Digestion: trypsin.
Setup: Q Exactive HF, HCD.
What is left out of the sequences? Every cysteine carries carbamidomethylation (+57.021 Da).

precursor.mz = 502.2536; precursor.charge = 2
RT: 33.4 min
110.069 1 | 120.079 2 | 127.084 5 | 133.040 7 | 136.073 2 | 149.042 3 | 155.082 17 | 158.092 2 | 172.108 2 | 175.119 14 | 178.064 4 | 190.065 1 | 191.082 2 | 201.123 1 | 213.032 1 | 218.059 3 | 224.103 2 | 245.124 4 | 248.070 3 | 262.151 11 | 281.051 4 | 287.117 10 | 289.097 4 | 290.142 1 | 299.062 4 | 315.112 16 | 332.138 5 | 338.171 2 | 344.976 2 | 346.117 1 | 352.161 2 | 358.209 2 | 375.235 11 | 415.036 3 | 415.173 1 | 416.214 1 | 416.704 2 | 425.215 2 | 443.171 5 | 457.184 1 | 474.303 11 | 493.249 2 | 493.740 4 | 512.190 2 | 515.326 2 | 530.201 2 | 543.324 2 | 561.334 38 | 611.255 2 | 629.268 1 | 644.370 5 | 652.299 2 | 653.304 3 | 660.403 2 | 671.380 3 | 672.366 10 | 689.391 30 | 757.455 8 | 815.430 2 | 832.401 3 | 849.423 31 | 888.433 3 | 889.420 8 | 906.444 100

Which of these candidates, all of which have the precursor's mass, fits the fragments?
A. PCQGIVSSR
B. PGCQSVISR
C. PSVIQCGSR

The answer is B. Matched b and y ions per candidate: 5 for A, 14 for B and 3 for C.

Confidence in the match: 0.99
Ions assigned: 155.082 b2 | 158.092 y1-NH3 | 175.119 y1 | 190.065 GC-CO internal | 201.123 IS internal | 218.059 GC internal | 245.124 y2-NH3 | 262.151 y2 | 287.117 a3 | 289.097 CQ internal | 315.112 b3 | 346.117 GCQ internal | 358.209 y3-NH3 | 375.235 y3 | 415.173 a4 | 416.214 y7-H2O++ | 416.704 y7-NH3++ | 425.215 y7++ | 443.171 b4 | 474.303 y4 | 493.249 precursor-H2O++ | 493.740 precursor-NH3++ | 512.190 b5-H2O | 530.201 b5 | 543.324 y5-H2O | 561.334 y5 | 611.255 b6-H2O | 629.268 b6 | 671.380 y6-H2O | 672.366 y6-NH3 | 689.391 y6 | 832.401 y7-NH3 | 849.423 y7 | 888.433 y8-H2O | 889.420 y8-NH3 | 906.444 y8